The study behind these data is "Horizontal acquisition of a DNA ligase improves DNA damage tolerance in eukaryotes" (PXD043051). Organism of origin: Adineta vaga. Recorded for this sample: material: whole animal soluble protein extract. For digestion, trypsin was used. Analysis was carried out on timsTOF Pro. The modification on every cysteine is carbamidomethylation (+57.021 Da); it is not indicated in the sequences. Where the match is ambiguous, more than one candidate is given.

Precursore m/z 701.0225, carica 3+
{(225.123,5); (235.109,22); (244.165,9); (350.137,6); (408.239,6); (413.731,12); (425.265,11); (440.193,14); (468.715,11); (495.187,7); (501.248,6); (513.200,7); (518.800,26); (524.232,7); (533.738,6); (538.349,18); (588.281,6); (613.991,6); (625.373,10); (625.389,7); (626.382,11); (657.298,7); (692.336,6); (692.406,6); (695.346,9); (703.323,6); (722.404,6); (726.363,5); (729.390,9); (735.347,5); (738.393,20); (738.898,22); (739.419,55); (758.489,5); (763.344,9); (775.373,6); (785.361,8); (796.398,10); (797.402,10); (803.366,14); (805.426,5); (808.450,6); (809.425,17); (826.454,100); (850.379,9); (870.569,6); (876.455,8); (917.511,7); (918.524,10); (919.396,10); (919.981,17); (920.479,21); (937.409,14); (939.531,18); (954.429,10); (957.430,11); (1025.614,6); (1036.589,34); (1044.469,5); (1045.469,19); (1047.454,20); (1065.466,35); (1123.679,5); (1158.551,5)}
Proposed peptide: DYSFIHSSQPLSNSIHLR
Est. probability: 99%
Elemental formula: C93H141N27O29
Backbone bonds with an ion: 12 of 17
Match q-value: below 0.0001
Order not shown by the fragments: D1-F4, H16-R18
Annotated peaks:
425.265: y3
538.349: y4
625.373: y5
739.419: y6
826.454: y7
413.731: y7^2
939.531: y8
1036.589: y9
518.800: y9^2
738.393: y13^2
513.200: b4
763.344: b6
850.379: b7
937.409: b8
1065.466: b9
408.239: y3-NH3
722.404: y6-NH3
808.450: y7-H2O
809.425: y7-NH3
729.390: y13-H2O^2
495.187: b4-H2O
919.396: b8-H2O
1047.454: b9-H2O
524.232: b9-H2O^2
735.347: a6
695.346: parent-NH3^3
235.109: internal SF
440.193: internal HSSQ
738.898: y13^2 M+1